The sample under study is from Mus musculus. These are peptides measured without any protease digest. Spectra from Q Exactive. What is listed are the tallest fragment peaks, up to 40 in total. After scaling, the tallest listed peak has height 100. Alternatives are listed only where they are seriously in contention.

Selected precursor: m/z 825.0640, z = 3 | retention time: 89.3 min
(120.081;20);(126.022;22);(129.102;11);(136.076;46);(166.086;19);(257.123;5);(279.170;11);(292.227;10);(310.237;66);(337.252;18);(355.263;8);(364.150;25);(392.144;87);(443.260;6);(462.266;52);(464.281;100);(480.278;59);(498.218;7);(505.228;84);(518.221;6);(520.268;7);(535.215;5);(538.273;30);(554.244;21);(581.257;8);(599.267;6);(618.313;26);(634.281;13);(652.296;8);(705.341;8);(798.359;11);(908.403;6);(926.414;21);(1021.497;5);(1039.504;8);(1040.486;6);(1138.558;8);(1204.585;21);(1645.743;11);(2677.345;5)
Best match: [+42.0106]-ADYLISGGTSYVPDDGLTAQQLF (confidence 0.90)
Mods: acetylation on the N-terminus
Molecular formula: C111H165N25O39
Precursor mass error: +0.2 ppm
Explained intensity: 40%
Taxon: Mus musculus
Residues the ladder does not order: A1-Y3, G7-V12, P13-Q21
Peak assignments: y1+ 166.086, y2+ 279.170, y11+ 1204.585, b3+ 392.144, b4+ 505.228, b5+ 618.313, b6+ 705.341, a3+ 364.150, internal PDDGL 498.218, internal PDDGLT 599.267, immonium F 120.081, immonium Y 136.076